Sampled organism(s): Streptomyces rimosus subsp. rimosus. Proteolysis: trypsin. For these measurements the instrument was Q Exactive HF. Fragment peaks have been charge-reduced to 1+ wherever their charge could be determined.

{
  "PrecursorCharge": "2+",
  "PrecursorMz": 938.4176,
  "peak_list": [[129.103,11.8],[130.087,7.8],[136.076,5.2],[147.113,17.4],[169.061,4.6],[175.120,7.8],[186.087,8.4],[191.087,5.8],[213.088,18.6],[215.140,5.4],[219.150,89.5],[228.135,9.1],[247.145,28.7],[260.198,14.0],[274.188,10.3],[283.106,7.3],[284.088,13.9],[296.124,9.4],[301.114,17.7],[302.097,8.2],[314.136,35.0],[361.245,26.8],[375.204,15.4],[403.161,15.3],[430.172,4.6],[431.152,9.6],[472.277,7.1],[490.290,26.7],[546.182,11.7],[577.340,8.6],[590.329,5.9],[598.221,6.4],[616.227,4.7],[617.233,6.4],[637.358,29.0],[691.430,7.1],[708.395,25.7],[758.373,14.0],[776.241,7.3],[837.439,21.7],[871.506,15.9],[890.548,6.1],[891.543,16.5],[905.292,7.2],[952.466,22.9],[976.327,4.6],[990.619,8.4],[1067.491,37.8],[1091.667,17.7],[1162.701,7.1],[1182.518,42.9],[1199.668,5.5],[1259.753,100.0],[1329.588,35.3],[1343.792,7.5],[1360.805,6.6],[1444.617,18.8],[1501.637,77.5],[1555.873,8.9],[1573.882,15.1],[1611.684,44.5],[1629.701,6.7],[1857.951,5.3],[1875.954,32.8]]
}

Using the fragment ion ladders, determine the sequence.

The precursor ion at m/z 938.4176 carries charge 2+, so its neutral mass is 1874.821 Da.

y ions read from the C-terminal end; the starting point is water plus a proton (19.018):
y1 147.113: +128.095 = K
y2 260.198: +113.085 = L/I
y3 361.245: +101.047 = T
y4 490.290: +129.045 = E
y5 637.358: +147.068 = F
y6 708.395: +71.037 = A
y7 837.439: +129.044 = E
y8 952.466: +115.027 = D
y9 1067.491: +115.025 = D
y10 1182.518: +115.027 = D
y11 1329.588: +147.070 = F
y12 1444.617: +115.029 = D
y13 1501.637: +57.020 = G
y14 1629.701: +128.064 = Q
From the final y ion to the whole peptide (MH+): 246.13 = possibly F + V (order not shown)

Take a proton (1.007) as the start and read the b series from the N-terminus:
b2 247.145: +246.138 = possibly F + V (order not shown)
b3 375.204: +128.059 = Q

These steps get as far as <246.138>QGDFDDDEAFETLK, leaving the gaps open. Read L as L or I.

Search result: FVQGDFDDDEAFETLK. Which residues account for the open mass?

Gap 246.138 -> FV (246.137)
Peptide mass: 1874.821 Da (calculated).

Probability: 99%
Assigned peaks: 147.113 -> y1, 260.198 -> y2, 361.245 -> y3, 490.290 -> y4, 637.358 -> y5, 708.395 -> y6, 837.439 -> y7, 952.466 -> y8, 1067.491 -> y9, 1182.518 -> y10, 1329.588 -> y11, 1444.617 -> y12, 1501.637 -> y13, 1629.701 -> y14, 247.145 -> b2, 375.204 -> b3, 129.103 -> y1-H2O, 130.087 -> y1-NH3, 472.277 -> y4-H2O, 1611.684 -> y14-H2O, 219.150 -> a2, 186.087 -> int(QG), 215.140 -> int(TL), 228.135 -> int(VQ), 301.114 -> int(QGD)